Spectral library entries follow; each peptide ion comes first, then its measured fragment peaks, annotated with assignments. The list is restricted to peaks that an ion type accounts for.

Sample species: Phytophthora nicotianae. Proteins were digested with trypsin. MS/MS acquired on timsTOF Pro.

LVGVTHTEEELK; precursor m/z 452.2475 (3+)
518.2910 2 y4+
543.2810 1 y9++
612.8170 1 y11-NH3++
647.3300 3 y5+
748.3770 12 y6+
885.4310 20 y7+
968.4680 2 y8-H2O+
986.4830 22 y8+
1095.5330 2 b10+
1124.5640 9 y10-H2O+
1142.5720 100 y10+
1223.6240 9 y11-H2O+
1241.6420 50 y11+
Confidence in the match: very strong